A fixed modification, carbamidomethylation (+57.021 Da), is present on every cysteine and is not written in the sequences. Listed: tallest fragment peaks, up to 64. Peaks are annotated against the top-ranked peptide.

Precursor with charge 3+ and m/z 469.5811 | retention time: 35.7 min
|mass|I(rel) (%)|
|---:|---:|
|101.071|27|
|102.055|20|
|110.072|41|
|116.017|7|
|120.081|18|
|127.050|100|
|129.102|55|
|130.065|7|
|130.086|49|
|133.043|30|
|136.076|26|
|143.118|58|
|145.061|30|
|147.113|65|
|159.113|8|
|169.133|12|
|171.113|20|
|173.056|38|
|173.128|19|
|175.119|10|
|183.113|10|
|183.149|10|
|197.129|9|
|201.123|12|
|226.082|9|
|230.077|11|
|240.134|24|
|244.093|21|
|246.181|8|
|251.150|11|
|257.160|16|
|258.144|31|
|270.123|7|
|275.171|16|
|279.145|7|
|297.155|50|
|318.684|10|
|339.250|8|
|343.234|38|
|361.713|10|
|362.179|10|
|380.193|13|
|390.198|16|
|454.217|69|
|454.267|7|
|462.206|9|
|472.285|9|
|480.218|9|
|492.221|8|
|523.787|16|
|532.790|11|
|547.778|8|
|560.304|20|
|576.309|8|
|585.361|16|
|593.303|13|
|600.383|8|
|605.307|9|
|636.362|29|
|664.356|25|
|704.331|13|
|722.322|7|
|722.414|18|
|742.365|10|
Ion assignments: 147.11 y1 +K; 246.18 y2 +V; 343.23 y3 +P; 585.36 y5 +LE; 722.41 y6 +H; 361.71 y6²⁺; 532.79 y9²⁺ +ENV; 173.06 b2 +GD; 230.08 b3 +G; 129.10 y1-H2O; 130.09 y1-NH3; 454.27 y4-H2O; 523.79 y9-H2O²⁺; 145.06 a2; 380.19 int HLE; 480.22 int ENVH; 102.06 immonium E; 110.07 immonium H
Putative peptide: GDGLENVHLEPVK - 99%
PTMs: none | Molecular formula: C61H99N17O21 | Theoretical neutral mass: 1405.7201 Da | Share of listed intensity explained: 34% | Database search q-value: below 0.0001 | Order not shown by the fragments: G1-D2, E5-V7, L9-E10

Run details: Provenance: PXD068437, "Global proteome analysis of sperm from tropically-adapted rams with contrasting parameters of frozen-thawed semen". Sample origin: Ovis aries. Recorded for this sample: strain: hair sheep. Protein cleavage by trypsin. Instrument: Q Exactive Plus.